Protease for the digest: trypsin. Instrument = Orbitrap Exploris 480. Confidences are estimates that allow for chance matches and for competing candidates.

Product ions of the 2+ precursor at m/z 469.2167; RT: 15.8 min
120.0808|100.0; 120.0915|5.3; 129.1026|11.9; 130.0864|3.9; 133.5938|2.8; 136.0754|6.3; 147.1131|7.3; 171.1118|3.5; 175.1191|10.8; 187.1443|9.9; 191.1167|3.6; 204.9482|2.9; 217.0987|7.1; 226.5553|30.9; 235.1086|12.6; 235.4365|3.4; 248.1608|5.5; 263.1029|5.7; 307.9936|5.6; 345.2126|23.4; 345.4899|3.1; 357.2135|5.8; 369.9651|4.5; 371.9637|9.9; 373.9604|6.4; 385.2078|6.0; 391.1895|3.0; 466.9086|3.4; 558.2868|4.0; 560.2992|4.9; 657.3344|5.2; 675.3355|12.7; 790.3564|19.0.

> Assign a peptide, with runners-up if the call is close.
FDDTNPTK [99%]

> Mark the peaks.
120.0808,immonium F
345.2126,y3
790.3564,y7
675.3355,y6
235.1086,a2
129.1026,y1-H2O
147.1131,y1
263.1029,b2
248.1608,y2
560.2992,y5
130.0864,y1-NH3

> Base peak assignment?
m/z 120.0808: immonium F, the immonium ion of phenylalanine.